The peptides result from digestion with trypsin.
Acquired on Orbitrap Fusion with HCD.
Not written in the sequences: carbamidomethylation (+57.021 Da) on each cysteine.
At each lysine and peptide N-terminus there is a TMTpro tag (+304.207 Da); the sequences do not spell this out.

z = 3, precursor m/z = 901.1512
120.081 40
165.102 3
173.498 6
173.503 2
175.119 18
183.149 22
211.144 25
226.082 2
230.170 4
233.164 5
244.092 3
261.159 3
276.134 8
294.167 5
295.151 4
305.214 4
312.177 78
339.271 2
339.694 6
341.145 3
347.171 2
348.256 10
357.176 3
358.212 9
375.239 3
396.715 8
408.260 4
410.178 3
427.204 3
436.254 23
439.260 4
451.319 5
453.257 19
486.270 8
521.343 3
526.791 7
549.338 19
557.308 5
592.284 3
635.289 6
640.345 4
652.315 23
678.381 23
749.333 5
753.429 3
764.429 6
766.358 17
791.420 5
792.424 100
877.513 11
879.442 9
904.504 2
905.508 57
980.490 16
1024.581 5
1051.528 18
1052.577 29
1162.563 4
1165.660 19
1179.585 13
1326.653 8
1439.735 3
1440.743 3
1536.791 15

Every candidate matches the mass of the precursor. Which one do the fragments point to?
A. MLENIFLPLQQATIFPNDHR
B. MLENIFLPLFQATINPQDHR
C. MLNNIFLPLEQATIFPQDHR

Pick B, MLENIFLPLFQATINPQDHR.

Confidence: secure, 99%
Assigned peaks: imm. F (120.081), y1 (175.119), internal LP-CO (183.149), internal LP (211.144), internal EN-H2O (226.082), internal IF-CO (233.164), internal EN (244.092), internal IF (261.159), internal FQ (276.134), y2-H2O (294.167), y2-NH3 (295.151), intact tag (305.214), y2 (312.177), internal PQD (341.145), internal FQA (347.171), internal LEN (357.176), internal FLP (358.212), a1 (408.260), y3-NH3 (410.178), y3 (427.204), b1 (436.254), internal PLFQ (486.270), a2 (521.343), b2 (549.338), internal PLFQA (557.308), y5-NH3 (635.289), y5 (652.315), b3 (678.381), y6-NH3 (749.333), a4 (764.429), y6 (766.358), b4 (792.424), a5 (877.513), y7 (879.442), b5 (905.508), y8 (980.490), a6 (1024.581), y9 (1051.528), b6 (1052.577), y10-NH3 (1162.563), b7 (1165.660), y10 (1179.585), y11 (1326.653), y12 (1439.735), y12 isotope (1440.743), y13 (1536.791)